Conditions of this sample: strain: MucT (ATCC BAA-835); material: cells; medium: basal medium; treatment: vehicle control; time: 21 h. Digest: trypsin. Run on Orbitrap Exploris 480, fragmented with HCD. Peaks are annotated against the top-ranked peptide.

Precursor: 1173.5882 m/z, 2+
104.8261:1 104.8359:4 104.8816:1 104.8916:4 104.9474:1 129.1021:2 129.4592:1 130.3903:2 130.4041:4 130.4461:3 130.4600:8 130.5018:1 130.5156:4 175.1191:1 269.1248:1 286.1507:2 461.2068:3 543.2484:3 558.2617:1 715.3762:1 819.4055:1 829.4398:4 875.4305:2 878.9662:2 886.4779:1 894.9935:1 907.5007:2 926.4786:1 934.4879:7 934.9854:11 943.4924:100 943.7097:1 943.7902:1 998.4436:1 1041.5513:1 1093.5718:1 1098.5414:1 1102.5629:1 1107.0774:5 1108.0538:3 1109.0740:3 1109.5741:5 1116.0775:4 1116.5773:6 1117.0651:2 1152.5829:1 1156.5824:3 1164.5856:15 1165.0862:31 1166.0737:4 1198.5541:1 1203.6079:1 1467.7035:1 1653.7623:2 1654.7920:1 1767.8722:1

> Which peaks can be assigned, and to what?
| m/z | ion |
|---|---|
| 461.2068 | y4 |
| 1109.0740 | y18 2+ |
| 286.1507 | b2 |
| 543.2484 | b4 |
| 819.4055 | b6 |
| 715.3762 | b11 2+ |
| 829.4398 | b13 2+ |
| 943.4924 | b15 2+ |
| 1041.5513 | b17 2+ |
| 1107.0774 | b18 2+ |
| 269.1248 | b2-NH3 |
| 934.4879 | b15-H2O 2+ |
| 934.9854 | b15-NH3 2+ |
| 1098.5414 | b18-NH3 2+ |
| 1164.5856 | precursor-H2O 2+ |
| 1165.0862 | precursor-NH3 2+ |
| 1109.5741 | y18 2+ iso1 |

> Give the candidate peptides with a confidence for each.
ERQEYILNNLRVELDPVMD (99%)

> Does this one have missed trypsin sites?
2 found, after R2 and R11.

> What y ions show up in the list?
y4 and y18.